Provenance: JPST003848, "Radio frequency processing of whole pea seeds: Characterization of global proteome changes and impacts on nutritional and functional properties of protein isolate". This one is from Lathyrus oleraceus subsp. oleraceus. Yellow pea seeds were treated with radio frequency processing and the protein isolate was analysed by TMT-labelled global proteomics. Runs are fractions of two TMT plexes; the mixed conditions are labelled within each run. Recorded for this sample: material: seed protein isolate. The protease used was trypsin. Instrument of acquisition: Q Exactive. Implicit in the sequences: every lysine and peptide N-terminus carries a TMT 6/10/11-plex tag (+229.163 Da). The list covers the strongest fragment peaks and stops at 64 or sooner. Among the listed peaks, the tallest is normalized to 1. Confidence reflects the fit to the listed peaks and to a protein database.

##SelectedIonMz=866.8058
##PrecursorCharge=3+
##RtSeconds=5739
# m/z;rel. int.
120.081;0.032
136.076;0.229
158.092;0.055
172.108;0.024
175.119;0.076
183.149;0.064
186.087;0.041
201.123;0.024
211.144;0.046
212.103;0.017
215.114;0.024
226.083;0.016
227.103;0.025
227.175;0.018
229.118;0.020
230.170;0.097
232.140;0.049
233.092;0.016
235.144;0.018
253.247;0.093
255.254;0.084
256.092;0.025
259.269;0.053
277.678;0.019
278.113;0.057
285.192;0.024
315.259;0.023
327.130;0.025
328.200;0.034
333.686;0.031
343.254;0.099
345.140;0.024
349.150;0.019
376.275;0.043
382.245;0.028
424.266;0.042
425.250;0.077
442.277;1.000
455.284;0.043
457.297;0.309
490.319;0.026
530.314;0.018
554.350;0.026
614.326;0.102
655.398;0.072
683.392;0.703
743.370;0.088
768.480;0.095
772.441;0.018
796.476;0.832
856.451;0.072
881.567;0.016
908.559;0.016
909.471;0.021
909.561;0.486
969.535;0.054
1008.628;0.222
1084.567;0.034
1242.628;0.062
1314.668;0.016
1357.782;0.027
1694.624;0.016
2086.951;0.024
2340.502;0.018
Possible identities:
1. LNPELLVYNAGTDILEGDPLGR	confident, 99%
Modifications: only the fixed ones
Chemical formula: C113[13C]4H189N28[15N]O37
Precursor mass error: +2.0 ppm
Bond coverage: 16 of 21
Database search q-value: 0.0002
Protein's organism: Pisum sativum
Neutral mass: 2597.396 Da
Residues the ladder does not order: Y8-A10, G11-T12, G17-D18, P19-L20
Peak identities: 136.076 is Imm-Y | 158.092 is y_1-NH3 | 175.119 is y_1 | 183.149 is int(PL-CO) | 186.087 is int(NA) | 201.123 is int(DI-CO) | 211.144 is int(PL) | 212.103 is int(NP) | 215.114 is y_2-NH3 | 227.103 is int(PE) | 227.175 is int(LL) | 229.118 is int(DI) | 230.170 is cleaved tag | 232.140 is y_2 | 278.113 is int(YN) | 315.259 is a_1 | 328.200 is y_3-NH3 | 343.254 is b_1 | 345.140 is int(AGTD) | 349.150 is int(YNA) | 424.266 is y_4-H2O | 425.250 is y_4-NH3 | 442.277 is y_4 | 455.284 is int(ELLV) | 457.297 is b_2 | 554.350 is b_3 | 614.326 is y_6 | 655.398 is a_4 | 683.392 is b_4 | 743.370 is y_7 | 768.480 is a_5 | 796.476 is b_5 | 856.451 is y_8 | 881.567 is a_6 | 909.561 is b_6 | 969.535 is y_9 | 1008.628 is b_7 | 1084.567 is y_10 | 1242.628 is y_12